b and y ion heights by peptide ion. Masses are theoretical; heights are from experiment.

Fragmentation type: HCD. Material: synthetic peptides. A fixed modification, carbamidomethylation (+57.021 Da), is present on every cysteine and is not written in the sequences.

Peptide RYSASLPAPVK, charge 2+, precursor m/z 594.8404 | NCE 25
846.45 : 100 "b8"
343.23 : 75 "y3"
678.36 : 34 "b6"
147.11 : 28 "y1"
472.25 : 28 "b9 2+"
1042.57 : 27 "b10"
511.32 : 25 "y5"
423.73 : 13 "b8 2+"
388.21 : 12 "b7 2+"
1032.57 : 6 "y10"
414.27 : 4 "y4"
521.79 : 3 "b10 2+"
775.41 : 3 "b7"
565.27 : 3 "b5"
246.18 : 2 "y2"
624.41 : 2 "y6"
478.24 : 1 "b4"
782.48 : 1 "y8"

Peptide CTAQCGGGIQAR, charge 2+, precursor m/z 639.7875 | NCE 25
818.39 : 100 "y8"
658.36 : 86 "y7"
946.45 : 62 "y9"
1017.49 : 61 "y10"
262.09 : 47 "b2"
461.18 : 36 "b4"
333.12 : 34 "b3"
374.21 : 24 "y3"
246.16 : 22 "y2"
601.34 : 18 "y6"
621.21 : 18 "b5"
509.25 : 15 "y10 2+"
544.32 : 13 "y5"
175.12 : 12 "y1"
473.73 : 7 "y9 2+"
487.30 : 7 "y4"
559.77 : 6 "y11 2+"
735.25 : 5 "b7"
1033.42 : 4 "b10"
905.36 : 4 "b9"
1118.54 : 4 "y11"
1104.46 : 4 "b11"

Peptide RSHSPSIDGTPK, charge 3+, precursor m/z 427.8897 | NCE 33
244.17 : 100 "y2"
381.20 : 72 "b3"
468.23 : 60 "b4"
191.10 : 39 "b3 2+"
717.38 : 35 "y7"
234.62 : 33 "b4 2+"
326.66 : 30 "b6 2+"
517.26 : 28 "y5"
407.72 : 27 "y8 2+"
469.23 : 23 "b9 2+"
630.35 : 18 "y6"
814.43 : 17 "y8"
652.32 : 17 "b6"
147.11 : 16 "y1"
402.23 : 15 "y4"
440.72 : 14 "b8 2+"
244.14 : 11 "b2"
283.15 : 9 "b5 2+"
383.20 : 4 "b7 2+"
937.45 : 4 "b9"
345.21 : 4 "y3"
765.40 : 3 "b7"
880.43 : 3 "b8"
519.75 : 2 "b10 2+"
565.28 : 1 "b5"
359.19 : 1 "y7 2+"
901.46 : 1 "y9"
315.68 : 1 "y6 2+"

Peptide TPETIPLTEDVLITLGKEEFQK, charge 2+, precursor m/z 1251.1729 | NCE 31
429.20 : 100 "b4"
1960.06 : 94 "y17"
980.54 : 74 "y17 2+"
542.28 : 62 "b5"
1079.57 : 51 "y9"
328.15 : 40 "b3"
865.44 : 35 "y7"
1192.66 : 24 "y10"
1305.74 : 21 "y11"
199.11 : 20 "b2"
1519.84 : 15 "y13"
1648.88 : 14 "y14"
978.53 : 14 "y8"
680.33 : 11 "y5"
1404.81 : 10 "y12"
808.42 : 9 "y6"
422.24 : 9 "y3"
1749.93 : 9 "y15"
1037.08 : 8 "y18 2+"
551.28 : 8 "y4"
639.33 : 7 "b6"
1097.54 : 6 "b10"
147.11 : 3 "y1"

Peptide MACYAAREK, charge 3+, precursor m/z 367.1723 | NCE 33
574.33 : 100 "y5"
737.39 : 87 "y6"
503.29 : 49 "y4"
147.11 : 39 "y1"
449.22 : 18 "y7 2+"
432.26 : 11 "y3"
369.20 : 10 "y6 2+"
203.08 : 7 "b2"
897.42 : 7 "y7"
484.73 : 4 "y8 2+"

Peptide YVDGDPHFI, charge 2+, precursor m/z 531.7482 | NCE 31
513.28 : 100 "y4"
800.36 : 68 "y7"
263.14 : 25 "b2"
416.23 : 15 "y3"
899.43 : 14 "y8"
685.33 : 11 "y6"
378.17 : 5 "b3"
132.10 : 5 "y1"
279.17 : 4 "y2"

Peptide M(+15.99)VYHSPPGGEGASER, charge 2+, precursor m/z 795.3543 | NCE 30
956.44 : 100 "y10"
1043.48 : 47 "y11"
634.27 : 25 "b5"
1180.53 : 15 "y12"
547.23 : 13 "b4"
590.77 : 13 "y12 2+"
410.17 : 12 "b3"
859.39 : 12 "y9"
519.25 : 10 "y5"
478.73 : 9 "y10 2+"
247.11 : 9 "b2"
672.30 : 8 "y13 2+"
1343.60 : 3 "y13"
175.12 : 2 "y1"

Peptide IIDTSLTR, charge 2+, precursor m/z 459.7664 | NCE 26
692.36 : 100 "y6"
805.44 : 19 "y7"
227.18 : 17 "b2"
577.33 : 16 "y5"
476.28 : 6 "y4"
175.12 : 5 "y1"
389.25 : 4 "y3"
342.20 : 3 "b3"
276.17 : 2 "y2"
403.22 : 1 "y7 2+"

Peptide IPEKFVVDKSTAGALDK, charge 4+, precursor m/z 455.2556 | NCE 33
147.11 : 100 "y1"
503.28 : 97 "y5"
262.14 : 90 "y2"
762.40 : 83 "y8"
568.98 : 70 "y16 3+"
574.32 : 59 "y6"
375.22 : 52 "y3"
675.37 : 46 "y7"
602.33 : 36 "y12 2+"
446.26 : 32 "y4"
739.91 : 31 "y14 2+"
552.80 : 31 "y11 2+"
445.75 : 25 "y9 2+"
890.49 : 25 "y9"
675.87 : 23 "y13 2+"
1005.52 : 22 "y10"
804.44 : 18 "y15 2+"
1104.59 : 14 "y11"
211.14 : 8 "b2"
714.42 : 8 "b6"
1203.66 : 7 "y12"
493.61 : 6 "y14 3+"
615.35 : 5 "b5"
658.37 : 5 "b12 2+"
722.40 : 3 "b14 2+"
223.63 : 3 "y4 2+"
1350.73 : 3 "y13"
813.49 : 3 "b7"
252.14 : 3 "y5 2+"
468.28 : 2 "b4"
572.32 : 2 "b10 2+"
188.12 : 1 "y3 2+"

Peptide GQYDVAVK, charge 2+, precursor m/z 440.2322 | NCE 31
694.38 : 100 "y6"
186.09 : 63 "b2"
317.22 : 42 "y3"
531.31 : 41 "y5"
416.29 : 38 "y4"
246.18 : 34 "y2"
147.11 : 32 "y1"
347.69 : 1 "y6 2+"
349.15 : 1 "b3"

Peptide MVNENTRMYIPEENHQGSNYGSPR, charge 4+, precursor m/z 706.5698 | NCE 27
865.05 : 100 "y22 3+"
786.35 : 70 "y14 2+"
898.08 : 26 "y23 3+"
837.38 : 20 "y8"
231.12 : 18 "b2"
524.57 : 14 "y14 3+"
1139.50 : 11 "b9"
827.04 : 11 "y21 3+"
965.44 : 10 "y9"
1022.45 : 7 "b17 2+"
673.30 : 6 "y12 2+"
1252.58 : 6 "b10"
784.03 : 5 "y20 3+"
842.89 : 5 "y15 2+"
416.23 : 4 "y4"
976.43 : 4 "b8"
737.82 : 3 "y13 2+"
423.20 : 3 "b7 2+"
1102.50 : 3 "y10"
551.75 : 3 "y10 2+"
608.78 : 3 "y11 2+"
693.33 : 3 "y6"
488.72 : 3 "b8 2+"
746.01 : 3 "y19 3+"
359.20 : 3 "y3"
579.29 : 3 "y5"
570.25 : 2 "b9 2+"
345.16 : 2 "b3"
272.17 : 2 "y2"
780.36 : 2 "y7"
675.32 : 2 "b11 2+"
1571.68 : 2 "y14"
924.42 : 1 "y16 2+"
483.23 : 1 "y9 2+"
626.79 : 1 "b10 2+"
175.12 : 1 "y1"
1216.55 : 1 "y11"